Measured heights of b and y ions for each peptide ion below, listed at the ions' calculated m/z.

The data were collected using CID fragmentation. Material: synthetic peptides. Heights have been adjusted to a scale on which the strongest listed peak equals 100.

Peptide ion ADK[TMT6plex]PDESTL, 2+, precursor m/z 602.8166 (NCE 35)
233.150 7 y2
320.182 3 y3
443.229 6 b6^2
449.224 2 y4
486.745 9 b7^2
509.785 21 y7^2
537.269 100 b8^2
544.329 46 b3
564.251 1 y5
567.298 3 y8^2
661.304 36 y6
756.409 6 b5
885.452 17 b6
972.484 17 b7

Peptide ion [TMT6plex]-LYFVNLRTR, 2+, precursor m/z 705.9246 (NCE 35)
276.167 13 y2
343.254 67 b1
432.268 13 y3
506.318 93 b2
534.801 20 y8^2
545.352 13 y4
568.345 20 b7^2
618.869 73 b8^2
653.386 100 b3
659.395 60 y5
752.454 73 b4
758.463 47 y6
866.497 47 b5
905.532 40 y7
979.581 47 b6
1068.595 67 y8
1135.682 60 b7
1236.730 100 b8

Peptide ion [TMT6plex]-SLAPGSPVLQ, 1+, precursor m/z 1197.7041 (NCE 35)
430.286 11 b2
456.282 7 y4
501.323 34 b3
543.314 1 y5
598.376 1 b4
655.398 6 b5
697.388 49 y7
742.430 38 b6
768.425 15 y8
839.482 2 b7
881.509 3 y9
938.551 39 b8
1051.635 100 b9

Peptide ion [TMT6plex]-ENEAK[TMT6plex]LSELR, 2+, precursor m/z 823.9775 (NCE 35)
288.203 48 y2
359.213 11 b1
417.246 3 y3
473.256 9 b2
487.813 1 y6^2
504.278 9 y4
515.800 10 b5^2
523.332 13 y7^2
572.342 10 b6^2
587.853 7 y8^2
602.298 33 b3
615.858 9 b7^2
617.362 13 y5
644.875 84 y9^2
673.335 14 b4
680.380 38 b8^2
736.922 60 b9^2
974.620 16 y6
1030.593 19 b5
1045.657 52 y7
1143.677 14 b6
1174.699 6 y8
1230.709 5 b7
1288.742 29 y9
1359.752 100 b8
1472.836 36 b9

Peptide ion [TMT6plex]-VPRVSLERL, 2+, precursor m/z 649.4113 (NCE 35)
288.203 8 y2
329.239 10 b1
417.246 2 y3
485.296 7 y8^2
505.813 10 b7^2
530.330 1 y4
582.393 6 b3
583.864 100 b8^2
617.362 6 y5
716.430 4 y6
881.577 2 b6
969.584 6 y8
1010.620 25 b7

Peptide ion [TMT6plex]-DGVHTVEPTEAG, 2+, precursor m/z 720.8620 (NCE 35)
276.119 1 y3
345.197 3 b1
402.219 1 b2
419.735 1 b6^2
474.219 38 y5
484.256 15 b7^2
501.287 6 b3
532.782 7 b8^2
583.306 7 b9^2
603.262 11 y6
638.346 31 b4
647.827 74 b10^2
683.346 86 b11^2
702.330 4 y7
739.394 7 b5
803.378 2 y8
838.462 38 b6
940.437 5 y9
967.505 100 b7
1096.527 2 y11

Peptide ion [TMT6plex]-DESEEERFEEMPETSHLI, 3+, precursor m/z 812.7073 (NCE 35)
345.197 16 b1
382.245 3 y3
469.277 1 y4
474.240 3 b2
552.754 5 b7^2
561.272 2 b3
570.325 3 y5
593.276 1 y10^2
626.288 2 b8^2
666.811 2 y11^2
690.314 23 b4
699.367 13 y6
744.861 7 y12^2
755.331 54 b10^2
796.420 22 y7
819.357 9 b5
820.851 57 b11^2
869.377 8 b12^2
873.904 3 y14^2
927.460 5 y8
933.899 43 b13^2
938.425 1 y15^2
948.400 6 b6
981.941 3 y16^2
984.423 33 b14^2
1027.939 100 b15^2
1046.462 5 y17^2
1056.503 3 y9
1096.468 17 b16^2
1104.501 2 b7
1153.010 1 b17^2
1640.695 1 b11

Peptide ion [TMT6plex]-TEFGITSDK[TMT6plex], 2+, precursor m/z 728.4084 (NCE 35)
331.218 15 b1
376.276 85 y1
460.260 38 b2
491.303 8 y2
498.782 5 y7^2
563.303 7 y8^2
578.335 23 y3
607.329 22 b3
664.350 39 b4
679.382 74 y4
777.434 28 b5
792.466 11 y5
849.488 33 y6
878.482 13 b6
965.514 5 b7
996.556 43 y7
1080.541 100 b8
1125.599 14 y8

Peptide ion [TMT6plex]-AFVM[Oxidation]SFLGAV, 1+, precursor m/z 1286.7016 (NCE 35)
448.276 14 b2
547.344 32 b3
694.380 20 b4
740.365 5 y7
781.412 21 b5
839.433 2 y8
928.480 60 b6
986.502 3 y9
1041.564 84 b7
1098.586 55 b8
1169.623 100 b9